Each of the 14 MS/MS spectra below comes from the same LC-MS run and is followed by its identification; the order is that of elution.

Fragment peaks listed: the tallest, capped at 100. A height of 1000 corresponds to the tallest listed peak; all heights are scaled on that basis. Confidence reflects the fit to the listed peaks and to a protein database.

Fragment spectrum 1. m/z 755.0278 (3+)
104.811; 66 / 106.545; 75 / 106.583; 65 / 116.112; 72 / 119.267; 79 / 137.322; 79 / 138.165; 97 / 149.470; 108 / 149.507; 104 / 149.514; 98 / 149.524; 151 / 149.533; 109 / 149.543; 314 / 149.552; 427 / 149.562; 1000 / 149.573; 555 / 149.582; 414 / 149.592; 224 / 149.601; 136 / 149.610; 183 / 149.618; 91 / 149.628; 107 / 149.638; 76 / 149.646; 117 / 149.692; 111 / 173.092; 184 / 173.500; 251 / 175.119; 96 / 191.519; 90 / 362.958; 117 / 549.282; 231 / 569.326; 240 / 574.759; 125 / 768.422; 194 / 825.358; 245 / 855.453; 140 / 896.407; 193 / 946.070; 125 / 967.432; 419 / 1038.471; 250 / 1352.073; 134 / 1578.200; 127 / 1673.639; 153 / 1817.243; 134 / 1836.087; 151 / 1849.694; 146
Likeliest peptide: [+304.2071]-TYAQSGNAQAAATC[+57.0215]EYPR, probability 0.90
Ion assignments: 175.119 -> y1, 569.326 -> b2, 574.759 -> y10-18^2, 768.422 -> b4, 825.358 -> y6, 855.453 -> b5, 967.432 -> y8, 1038.471 -> y9

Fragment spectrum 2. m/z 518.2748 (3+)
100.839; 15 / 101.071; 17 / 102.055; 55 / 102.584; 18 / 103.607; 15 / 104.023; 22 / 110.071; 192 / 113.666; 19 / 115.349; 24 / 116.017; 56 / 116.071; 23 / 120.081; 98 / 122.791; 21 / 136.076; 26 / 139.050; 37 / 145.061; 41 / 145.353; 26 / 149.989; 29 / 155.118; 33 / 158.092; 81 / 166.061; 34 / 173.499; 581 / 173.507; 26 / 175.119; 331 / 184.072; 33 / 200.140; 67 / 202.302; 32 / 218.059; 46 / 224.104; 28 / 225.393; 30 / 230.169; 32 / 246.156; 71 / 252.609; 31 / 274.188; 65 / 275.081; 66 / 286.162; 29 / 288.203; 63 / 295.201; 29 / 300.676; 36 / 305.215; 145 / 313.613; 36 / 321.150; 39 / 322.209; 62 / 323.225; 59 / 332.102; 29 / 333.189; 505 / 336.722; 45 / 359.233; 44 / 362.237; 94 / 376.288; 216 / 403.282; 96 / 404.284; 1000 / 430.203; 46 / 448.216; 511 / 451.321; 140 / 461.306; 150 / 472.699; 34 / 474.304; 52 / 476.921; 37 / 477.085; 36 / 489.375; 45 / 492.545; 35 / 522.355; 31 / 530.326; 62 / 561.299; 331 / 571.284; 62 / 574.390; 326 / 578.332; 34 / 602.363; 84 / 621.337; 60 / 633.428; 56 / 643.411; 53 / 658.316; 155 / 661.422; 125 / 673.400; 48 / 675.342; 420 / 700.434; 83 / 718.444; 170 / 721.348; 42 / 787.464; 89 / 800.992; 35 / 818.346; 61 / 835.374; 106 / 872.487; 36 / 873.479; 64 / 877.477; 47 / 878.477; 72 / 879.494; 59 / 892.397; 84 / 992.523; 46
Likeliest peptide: [+304.2071]-VIGSGC[+57.0215]NLDSAR, probability 0.98
Ion assignments: 145.061 -> int GS, 158.092 -> y1-17, 175.119 -> y1, 218.059 -> int GC[+57.0215], 246.156 -> y2, 275.081 -> int C[+57.0215]N, 305.215 -> cleaved tag, 332.102 -> int GC[+57.0215]N, 333.189 -> y3, 376.288 -> a1, 404.284 -> b1, 430.203 -> y4-18, 448.216 -> y4, 489.375 -> a2, 561.299 -> y5, 574.390 -> b3, 633.428 -> a4, 643.411 -> b4-18, 658.316 -> y6-17, 661.422 -> b4, 675.342 -> y6, 700.434 -> b5-18, 718.444 -> b5, 818.346 -> y7-17, 835.374 -> y7, 878.477 -> b6, 892.397 -> y8, 992.523 -> b7

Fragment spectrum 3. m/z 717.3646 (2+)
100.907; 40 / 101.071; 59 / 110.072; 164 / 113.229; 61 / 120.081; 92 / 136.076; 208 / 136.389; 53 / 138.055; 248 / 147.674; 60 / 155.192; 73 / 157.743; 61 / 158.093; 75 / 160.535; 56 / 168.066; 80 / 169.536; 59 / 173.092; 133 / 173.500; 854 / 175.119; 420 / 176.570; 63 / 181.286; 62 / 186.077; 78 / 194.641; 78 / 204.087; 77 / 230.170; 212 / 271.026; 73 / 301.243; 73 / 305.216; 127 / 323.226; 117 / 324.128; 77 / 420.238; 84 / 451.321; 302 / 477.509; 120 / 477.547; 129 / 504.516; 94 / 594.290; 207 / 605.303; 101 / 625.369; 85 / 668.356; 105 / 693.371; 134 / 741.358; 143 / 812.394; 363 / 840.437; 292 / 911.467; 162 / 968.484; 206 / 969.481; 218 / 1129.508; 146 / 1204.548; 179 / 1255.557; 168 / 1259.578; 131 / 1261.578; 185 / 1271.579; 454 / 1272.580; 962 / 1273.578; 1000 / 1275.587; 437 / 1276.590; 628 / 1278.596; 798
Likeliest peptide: [+304.2071]-C[+57.0215]EFAVGYQR, probability 0.99
Ion assignments: 101.071 -> immonium Q, 120.081 -> immonium F, 136.076 -> immonium Y, 158.093 -> y1-17, 175.119 -> y1, 305.216 -> cleaved tag, 594.290 -> b2, 605.303 -> y5-17, 693.371 -> y6, 741.358 -> b3, 812.394 -> b4, 840.437 -> y7, 911.467 -> b5, 968.484 -> b6, 969.481 -> y8

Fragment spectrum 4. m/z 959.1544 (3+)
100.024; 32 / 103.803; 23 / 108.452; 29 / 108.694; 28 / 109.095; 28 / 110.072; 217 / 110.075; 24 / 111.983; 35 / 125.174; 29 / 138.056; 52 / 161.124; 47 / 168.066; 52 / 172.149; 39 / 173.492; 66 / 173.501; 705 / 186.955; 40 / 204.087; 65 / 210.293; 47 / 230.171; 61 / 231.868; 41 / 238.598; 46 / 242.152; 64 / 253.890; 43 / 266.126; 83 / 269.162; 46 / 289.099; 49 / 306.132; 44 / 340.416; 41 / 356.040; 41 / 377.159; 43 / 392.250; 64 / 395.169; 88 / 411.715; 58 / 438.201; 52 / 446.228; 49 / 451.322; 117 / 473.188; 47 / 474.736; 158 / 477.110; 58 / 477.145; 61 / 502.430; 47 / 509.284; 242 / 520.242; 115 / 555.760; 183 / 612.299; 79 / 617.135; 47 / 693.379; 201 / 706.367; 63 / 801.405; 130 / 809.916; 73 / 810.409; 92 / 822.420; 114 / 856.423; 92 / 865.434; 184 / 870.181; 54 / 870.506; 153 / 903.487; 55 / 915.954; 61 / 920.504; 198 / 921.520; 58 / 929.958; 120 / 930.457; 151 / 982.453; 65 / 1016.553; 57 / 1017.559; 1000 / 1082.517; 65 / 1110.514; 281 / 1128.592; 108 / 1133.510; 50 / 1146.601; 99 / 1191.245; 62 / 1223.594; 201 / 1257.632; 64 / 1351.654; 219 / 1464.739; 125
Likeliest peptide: [+304.2071]-SVSDEC[+57.0215]GALQIHQEPPNEEK[+304.2071], probability 0.99
Ion assignments: 110.072 -> immonium H, 242.152 -> int LQ, 266.126 -> int HQ, 289.099 -> int C[+57.0215]GA, 377.159 -> int HQE-18, 392.250 -> b1, 395.169 -> int HQE, 438.201 -> int EPPN, 451.322 -> y1, 509.284 -> y6^2, 693.379 -> b4, 706.367 -> y9^2, 801.405 -> b12^2, 822.420 -> b5, 856.423 -> b13-18^2, 865.434 -> b13^2, 903.487 -> y5-17, 920.504 -> y5, 929.958 -> b14^2, 930.457 -> b14^2 isotope, 982.453 -> b6, 1017.559 -> y6, 1082.517 -> a8, 1110.514 -> b8, 1128.592 -> y7-18, 1146.601 -> y7, 1223.594 -> b9, 1257.632 -> y8-17, 1351.654 -> b10, 1464.739 -> b11

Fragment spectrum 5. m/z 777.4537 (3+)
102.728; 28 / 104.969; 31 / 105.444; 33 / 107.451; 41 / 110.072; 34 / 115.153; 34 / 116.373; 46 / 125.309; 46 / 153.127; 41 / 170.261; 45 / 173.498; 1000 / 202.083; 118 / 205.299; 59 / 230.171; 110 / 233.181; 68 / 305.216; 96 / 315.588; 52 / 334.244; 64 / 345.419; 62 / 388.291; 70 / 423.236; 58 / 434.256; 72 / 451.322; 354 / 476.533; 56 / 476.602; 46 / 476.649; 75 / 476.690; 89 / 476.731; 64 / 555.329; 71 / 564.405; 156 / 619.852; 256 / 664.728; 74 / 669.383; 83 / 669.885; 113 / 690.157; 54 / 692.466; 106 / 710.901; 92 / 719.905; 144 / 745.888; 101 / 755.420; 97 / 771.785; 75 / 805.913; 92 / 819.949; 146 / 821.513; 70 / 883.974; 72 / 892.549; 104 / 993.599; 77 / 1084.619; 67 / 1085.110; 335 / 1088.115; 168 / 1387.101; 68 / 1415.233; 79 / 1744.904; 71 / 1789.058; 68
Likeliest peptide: [+304.2071]-ENK[+304.2071]EEVTAEQLK[+304.2071], probability 0.99
Ion assignments: 305.216 -> cleaved tag, 434.256 -> b1, 451.322 -> y1, 555.329 -> b4^2, 564.405 -> y2, 619.852 -> b5^2, 669.383 -> b6^2, 669.885 -> b6^2 isotope, 692.466 -> y3, 710.901 -> b7-18^2, 719.905 -> b7^2, 755.420 -> b8^2, 771.785 -> prec-17^3, 819.949 -> b9^2, 821.513 -> y4, 883.974 -> b10^2, 892.549 -> y5, 993.599 -> y6

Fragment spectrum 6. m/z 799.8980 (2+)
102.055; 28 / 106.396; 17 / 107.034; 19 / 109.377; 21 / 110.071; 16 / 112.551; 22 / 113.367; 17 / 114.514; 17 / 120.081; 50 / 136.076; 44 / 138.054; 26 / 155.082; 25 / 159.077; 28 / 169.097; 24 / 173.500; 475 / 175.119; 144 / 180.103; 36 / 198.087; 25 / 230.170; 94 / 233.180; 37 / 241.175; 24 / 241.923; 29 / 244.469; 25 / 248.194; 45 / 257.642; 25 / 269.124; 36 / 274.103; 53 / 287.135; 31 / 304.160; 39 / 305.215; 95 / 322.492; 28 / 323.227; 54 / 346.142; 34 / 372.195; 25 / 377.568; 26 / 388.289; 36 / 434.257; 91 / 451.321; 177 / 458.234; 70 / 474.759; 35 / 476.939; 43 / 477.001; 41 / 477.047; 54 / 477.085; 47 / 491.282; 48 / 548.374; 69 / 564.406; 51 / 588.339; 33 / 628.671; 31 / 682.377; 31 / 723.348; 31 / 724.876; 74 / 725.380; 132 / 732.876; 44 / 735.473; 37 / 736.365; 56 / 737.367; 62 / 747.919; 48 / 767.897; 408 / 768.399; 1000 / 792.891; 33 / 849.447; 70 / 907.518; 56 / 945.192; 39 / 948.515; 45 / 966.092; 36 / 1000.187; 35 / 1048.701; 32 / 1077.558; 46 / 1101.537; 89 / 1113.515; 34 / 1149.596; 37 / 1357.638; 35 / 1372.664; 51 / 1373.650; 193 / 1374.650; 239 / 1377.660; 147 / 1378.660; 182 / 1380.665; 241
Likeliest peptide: [+304.2071]-EGMNIVEAM[+15.9949]ER, probability 0.90
Ion assignments: 102.055 -> immonium E, 175.119 -> y1, 287.135 -> y2-17, 304.160 -> y2, 305.215 -> cleaved tag, 434.257 -> b1, 458.234 -> y4-64, 491.282 -> b2, 736.365 -> b4, 767.897 -> prec-64^2, 849.447 -> b5, 948.515 -> b6, 1077.558 -> b7, 1101.537 -> y10-64

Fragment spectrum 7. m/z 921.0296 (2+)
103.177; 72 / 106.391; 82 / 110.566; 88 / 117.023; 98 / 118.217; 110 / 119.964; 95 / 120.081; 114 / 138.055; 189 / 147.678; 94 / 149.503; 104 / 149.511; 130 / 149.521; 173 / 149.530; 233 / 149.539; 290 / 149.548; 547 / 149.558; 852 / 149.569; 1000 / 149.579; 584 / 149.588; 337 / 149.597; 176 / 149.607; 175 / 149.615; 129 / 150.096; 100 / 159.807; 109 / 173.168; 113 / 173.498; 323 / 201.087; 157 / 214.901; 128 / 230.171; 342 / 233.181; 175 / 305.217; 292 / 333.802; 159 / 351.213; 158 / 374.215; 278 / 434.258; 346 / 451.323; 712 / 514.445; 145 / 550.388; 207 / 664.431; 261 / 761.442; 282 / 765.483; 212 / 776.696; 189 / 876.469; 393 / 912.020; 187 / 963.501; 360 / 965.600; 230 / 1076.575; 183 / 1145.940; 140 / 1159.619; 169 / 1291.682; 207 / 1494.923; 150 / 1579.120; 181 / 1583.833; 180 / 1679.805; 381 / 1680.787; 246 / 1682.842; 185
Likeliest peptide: [+304.2071]-ELVDDSITNVK[+304.2071], probability 0.99
Ion assignments: 305.217 -> cleaved tag, 434.258 -> b1, 451.323 -> y1, 550.388 -> y2, 664.431 -> y3, 761.442 -> b4, 765.483 -> y4, 876.469 -> b5, 912.020 -> prec-18^2, 963.501 -> b6, 965.600 -> y6, 1076.575 -> b7, 1159.619 -> b8-18, 1291.682 -> b9

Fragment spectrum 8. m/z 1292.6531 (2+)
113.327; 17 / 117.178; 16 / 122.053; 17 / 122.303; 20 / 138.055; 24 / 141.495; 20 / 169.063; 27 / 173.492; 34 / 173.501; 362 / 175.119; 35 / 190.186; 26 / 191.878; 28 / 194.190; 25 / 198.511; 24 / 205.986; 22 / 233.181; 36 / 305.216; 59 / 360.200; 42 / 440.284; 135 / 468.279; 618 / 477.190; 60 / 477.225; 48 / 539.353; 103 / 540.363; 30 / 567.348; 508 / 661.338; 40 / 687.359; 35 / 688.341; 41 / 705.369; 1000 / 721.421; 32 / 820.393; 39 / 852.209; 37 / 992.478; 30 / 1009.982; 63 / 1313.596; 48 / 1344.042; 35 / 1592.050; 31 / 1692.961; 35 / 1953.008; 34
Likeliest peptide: [+304.2071]-YVPGTSGPSNTVQTADPFTGAGR, probability 0.90
Ion assignments: 175.119 -> y1, 305.216 -> cleaved tag, 360.200 -> y4, 440.284 -> a1, 468.279 -> b1, 539.353 -> a2, 567.348 -> b2, 687.359 -> y7-18, 688.341 -> y7-17, 705.369 -> y7, 721.421 -> b4, 820.393 -> y8, 992.478 -> y10

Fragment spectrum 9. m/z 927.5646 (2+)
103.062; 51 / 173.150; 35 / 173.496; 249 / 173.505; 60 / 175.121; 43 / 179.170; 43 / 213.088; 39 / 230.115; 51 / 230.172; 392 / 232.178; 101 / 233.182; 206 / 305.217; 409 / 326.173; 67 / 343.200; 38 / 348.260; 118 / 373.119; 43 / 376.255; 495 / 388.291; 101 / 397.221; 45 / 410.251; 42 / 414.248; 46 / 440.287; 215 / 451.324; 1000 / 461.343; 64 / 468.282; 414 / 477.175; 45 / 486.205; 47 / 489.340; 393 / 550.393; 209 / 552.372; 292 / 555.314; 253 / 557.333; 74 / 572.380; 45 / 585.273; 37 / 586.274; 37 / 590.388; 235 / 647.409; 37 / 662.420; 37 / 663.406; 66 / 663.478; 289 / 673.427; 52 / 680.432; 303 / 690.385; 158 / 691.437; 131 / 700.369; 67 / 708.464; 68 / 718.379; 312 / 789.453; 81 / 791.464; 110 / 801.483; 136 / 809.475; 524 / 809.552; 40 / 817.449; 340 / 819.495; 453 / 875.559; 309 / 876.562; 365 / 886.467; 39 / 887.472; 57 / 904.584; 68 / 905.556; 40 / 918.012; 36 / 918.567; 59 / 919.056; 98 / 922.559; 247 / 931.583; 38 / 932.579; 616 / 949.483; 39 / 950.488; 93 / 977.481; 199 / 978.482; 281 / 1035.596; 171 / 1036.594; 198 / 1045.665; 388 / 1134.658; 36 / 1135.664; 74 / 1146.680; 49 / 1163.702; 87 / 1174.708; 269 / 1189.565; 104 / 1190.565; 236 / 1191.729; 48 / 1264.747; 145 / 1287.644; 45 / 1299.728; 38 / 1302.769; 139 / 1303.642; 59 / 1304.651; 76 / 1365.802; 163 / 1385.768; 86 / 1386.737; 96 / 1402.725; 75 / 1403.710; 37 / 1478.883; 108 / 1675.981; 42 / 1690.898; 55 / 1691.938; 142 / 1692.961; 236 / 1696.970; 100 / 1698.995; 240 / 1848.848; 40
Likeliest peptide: [+304.2071]-ALTTQLIEQTK[+304.2071], probability 0.99
Ion assignments: 230.115 -> int TQ, 305.217 -> cleaved tag, 343.200 -> int TQL, 348.260 -> a1, 376.255 -> b1, 451.324 -> y1, 461.343 -> a2, 489.340 -> b2, 552.372 -> y2, 572.380 -> b3-18, 590.388 -> b3, 662.420 -> y3-18, 663.406 -> y3-17, 673.427 -> b4-18, 680.432 -> y3, 691.437 -> b4, 791.464 -> y4-18, 801.483 -> b5-18, 809.475 -> y4, 819.495 -> b5, 904.584 -> a6, 918.567 -> prec-18^2, 919.056 -> prec-17^2, 922.559 -> y5, 932.579 -> b6, 1045.665 -> b7, 1146.680 -> y7-17, 1163.702 -> y7, 1174.708 -> b8, 1264.747 -> y8, 1302.769 -> b9, 1365.802 -> y9, 1478.883 -> y10
Looks chimeric with: [+304.2071]-YSYVC[+57.0215]PDLVK[+304.2071]/2 at m/z 926.51, with 550.393 -> y2, 555.314 -> b2, 663.478 -> y3, 718.379 -> b3, 817.449 -> b4, 875.559 -> y5, 977.481 -> b5, 1035.596 -> y6, 1134.658 -> y7, 1189.565 -> b7

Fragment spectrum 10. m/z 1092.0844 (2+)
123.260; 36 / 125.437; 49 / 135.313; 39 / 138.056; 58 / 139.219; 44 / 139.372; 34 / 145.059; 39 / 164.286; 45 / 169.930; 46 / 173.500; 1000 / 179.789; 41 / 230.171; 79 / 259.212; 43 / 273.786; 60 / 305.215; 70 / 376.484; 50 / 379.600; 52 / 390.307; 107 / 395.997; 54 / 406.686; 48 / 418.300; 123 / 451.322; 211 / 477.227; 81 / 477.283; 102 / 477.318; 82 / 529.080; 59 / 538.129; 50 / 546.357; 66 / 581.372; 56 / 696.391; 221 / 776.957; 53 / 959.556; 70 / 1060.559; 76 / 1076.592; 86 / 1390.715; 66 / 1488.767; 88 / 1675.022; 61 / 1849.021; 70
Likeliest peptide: [+304.2071]-LYDPGQEYSEFVK[+304.2071], probability 0.99
Ion assignments: 305.215 -> cleaved tag, 390.307 -> a1, 418.300 -> b1, 451.322 -> y1, 581.372 -> b2, 696.391 -> b3, 1076.592 -> y6, 1390.715 -> y9

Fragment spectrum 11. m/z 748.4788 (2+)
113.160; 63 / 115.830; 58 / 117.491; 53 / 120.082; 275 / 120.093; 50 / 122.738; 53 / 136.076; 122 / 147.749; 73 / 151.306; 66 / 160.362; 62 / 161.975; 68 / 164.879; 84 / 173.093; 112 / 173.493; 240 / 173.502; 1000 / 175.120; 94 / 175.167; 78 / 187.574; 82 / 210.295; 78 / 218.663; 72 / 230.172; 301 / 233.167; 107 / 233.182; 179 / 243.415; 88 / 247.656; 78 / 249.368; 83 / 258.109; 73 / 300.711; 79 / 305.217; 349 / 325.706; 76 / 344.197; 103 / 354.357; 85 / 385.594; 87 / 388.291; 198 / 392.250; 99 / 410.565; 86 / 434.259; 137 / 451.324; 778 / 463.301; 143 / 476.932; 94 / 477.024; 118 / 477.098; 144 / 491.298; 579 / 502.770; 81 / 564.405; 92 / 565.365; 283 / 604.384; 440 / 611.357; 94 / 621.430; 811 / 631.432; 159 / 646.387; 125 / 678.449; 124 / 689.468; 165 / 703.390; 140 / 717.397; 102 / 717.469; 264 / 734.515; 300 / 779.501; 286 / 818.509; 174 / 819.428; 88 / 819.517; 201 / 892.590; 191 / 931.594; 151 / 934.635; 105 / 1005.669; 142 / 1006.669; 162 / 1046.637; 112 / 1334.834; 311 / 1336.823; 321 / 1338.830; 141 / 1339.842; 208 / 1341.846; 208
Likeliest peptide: [+304.2071]-WLITLNK[+304.2071], probability 0.99
Ion assignments: 305.217 -> cleaved tag, 451.324 -> y1, 463.301 -> a1, 491.298 -> b1, 565.365 -> y2, 604.384 -> b2, 678.449 -> y3, 689.468 -> a3, 717.469 -> b3, 779.501 -> y4, 818.509 -> b4, 892.590 -> y5, 931.594 -> b5, 1005.669 -> y6, 1006.669 -> y6 isotope

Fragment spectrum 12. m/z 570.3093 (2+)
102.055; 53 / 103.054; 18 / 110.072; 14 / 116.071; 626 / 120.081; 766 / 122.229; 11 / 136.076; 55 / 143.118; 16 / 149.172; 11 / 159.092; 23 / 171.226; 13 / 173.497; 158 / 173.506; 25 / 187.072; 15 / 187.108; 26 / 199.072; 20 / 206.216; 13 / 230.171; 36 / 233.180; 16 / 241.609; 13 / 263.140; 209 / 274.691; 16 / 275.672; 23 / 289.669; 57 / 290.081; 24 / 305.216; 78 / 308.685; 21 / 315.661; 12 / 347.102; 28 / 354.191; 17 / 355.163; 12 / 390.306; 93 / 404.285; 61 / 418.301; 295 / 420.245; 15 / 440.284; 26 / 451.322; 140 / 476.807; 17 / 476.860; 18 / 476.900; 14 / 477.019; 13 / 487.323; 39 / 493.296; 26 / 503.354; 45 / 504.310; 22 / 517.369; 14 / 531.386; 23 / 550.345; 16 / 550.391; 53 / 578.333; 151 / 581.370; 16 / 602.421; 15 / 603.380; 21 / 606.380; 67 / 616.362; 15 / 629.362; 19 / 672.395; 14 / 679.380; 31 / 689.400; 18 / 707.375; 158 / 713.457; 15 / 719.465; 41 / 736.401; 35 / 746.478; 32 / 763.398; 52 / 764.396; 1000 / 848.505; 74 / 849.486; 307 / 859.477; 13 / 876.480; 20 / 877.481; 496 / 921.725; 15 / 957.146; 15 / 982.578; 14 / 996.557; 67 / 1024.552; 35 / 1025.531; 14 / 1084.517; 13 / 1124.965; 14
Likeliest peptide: [+304.2071]-IC[+57.0215]EGLFP, probability 0.99
Ion assignments: 102.055 -> immonium E, 116.071 -> y1, 120.081 -> immonium F, 187.072 -> int EG, 263.140 -> y2, 290.081 -> int C[+57.0215]E, 305.216 -> cleaved tag, 347.102 -> int C[+57.0215]EG, 390.306 -> a1, 418.301 -> b1, 578.333 -> b2, 679.380 -> a3, 707.375 -> b3, 736.401 -> a4, 764.396 -> b4, 849.486 -> a5, 859.477 -> b5-18, 877.481 -> b5, 996.557 -> a6, 1024.552 -> b6

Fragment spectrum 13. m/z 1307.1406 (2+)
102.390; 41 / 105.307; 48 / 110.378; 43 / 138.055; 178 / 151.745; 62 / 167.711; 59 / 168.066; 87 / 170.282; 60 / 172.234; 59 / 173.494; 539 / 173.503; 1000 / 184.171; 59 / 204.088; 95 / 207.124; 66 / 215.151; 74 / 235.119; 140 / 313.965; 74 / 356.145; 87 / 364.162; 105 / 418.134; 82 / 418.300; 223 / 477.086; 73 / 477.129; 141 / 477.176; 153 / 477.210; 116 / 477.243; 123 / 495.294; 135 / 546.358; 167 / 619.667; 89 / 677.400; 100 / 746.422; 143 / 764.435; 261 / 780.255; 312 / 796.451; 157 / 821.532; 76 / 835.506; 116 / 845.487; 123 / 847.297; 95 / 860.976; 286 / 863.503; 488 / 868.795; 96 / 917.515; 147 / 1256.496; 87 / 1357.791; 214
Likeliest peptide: [+304.2071]-LQMSVPGILNPHEIPEEMC[+57.0215]D, probability 0.90
Ion assignments: 356.145 -> int PEE, 364.162 -> int PHE, 418.300 -> b1, 477.243 -> int PHEI, 495.294 -> int PGILN, 546.358 -> b2, 677.400 -> b3, 746.422 -> b4-18, 764.435 -> b4, 780.255 -> y6, 796.451 -> b12^2, 835.506 -> a5, 845.487 -> b5-18, 860.976 -> b13^2, 863.503 -> b5, 917.515 -> b14^2, 1256.496 -> y10, 1357.791 -> b10

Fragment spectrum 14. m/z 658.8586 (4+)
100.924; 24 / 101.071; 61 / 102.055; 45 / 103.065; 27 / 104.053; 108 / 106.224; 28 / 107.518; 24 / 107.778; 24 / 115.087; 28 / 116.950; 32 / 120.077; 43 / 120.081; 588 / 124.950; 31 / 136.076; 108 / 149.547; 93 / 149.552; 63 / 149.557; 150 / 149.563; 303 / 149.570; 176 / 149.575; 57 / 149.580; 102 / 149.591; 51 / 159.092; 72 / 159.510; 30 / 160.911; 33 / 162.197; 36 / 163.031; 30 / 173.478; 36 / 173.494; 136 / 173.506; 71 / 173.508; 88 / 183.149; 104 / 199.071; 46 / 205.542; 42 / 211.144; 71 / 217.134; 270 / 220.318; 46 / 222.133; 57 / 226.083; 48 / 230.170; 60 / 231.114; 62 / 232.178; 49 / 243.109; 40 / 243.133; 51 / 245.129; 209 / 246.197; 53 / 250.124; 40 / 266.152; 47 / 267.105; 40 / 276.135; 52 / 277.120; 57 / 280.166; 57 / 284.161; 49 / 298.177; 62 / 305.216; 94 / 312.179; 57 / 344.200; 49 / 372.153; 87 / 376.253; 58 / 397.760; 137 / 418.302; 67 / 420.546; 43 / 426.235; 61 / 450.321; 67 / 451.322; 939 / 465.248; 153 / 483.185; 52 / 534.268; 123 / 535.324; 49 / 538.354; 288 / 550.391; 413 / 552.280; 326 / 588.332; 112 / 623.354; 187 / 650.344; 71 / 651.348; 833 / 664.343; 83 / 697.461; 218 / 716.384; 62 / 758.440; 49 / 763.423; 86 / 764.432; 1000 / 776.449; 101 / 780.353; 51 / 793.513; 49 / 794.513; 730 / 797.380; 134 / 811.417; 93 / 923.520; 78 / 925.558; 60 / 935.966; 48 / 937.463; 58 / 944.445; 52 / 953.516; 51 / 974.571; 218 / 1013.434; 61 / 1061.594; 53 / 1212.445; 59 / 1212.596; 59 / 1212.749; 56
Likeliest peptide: [+304.2071]-C[+57.0215]SVLPLSQNQEFMPFVK[+304.2071], probability 0.99
Ion assignments: 101.071 -> immonium Q, 102.055 -> immonium E, 104.053 -> immonium M, 120.081 -> immonium F, 183.149 -> int LP-28, 211.144 -> int LP, 217.134 -> int PF-28, 243.109 -> int QN, 245.129 -> int PF, 277.120 -> int EF, 280.166 -> int PLS-18, 298.177 -> int PLS, 305.216 -> cleaved tag, 344.200 -> int PFV, 372.153 -> int NQE, 397.760 -> y4^2, 426.235 -> int PLSQ, 451.322 -> y1, 465.248 -> b1, 534.268 -> b2-18, 550.391 -> y2, 552.280 -> b2, 623.354 -> a3, 651.348 -> b3, 697.461 -> y3, 764.432 -> b4, 794.513 -> y4, 925.558 -> y5, 974.571 -> b6, 1061.594 -> b7

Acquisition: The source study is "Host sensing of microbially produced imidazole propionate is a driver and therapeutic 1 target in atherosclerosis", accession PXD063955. The sample was sourced from Mus musculus. For digestion, trypsin was used. Acquisition details: instrument Orbitrap Fusion, fragmentation HCD.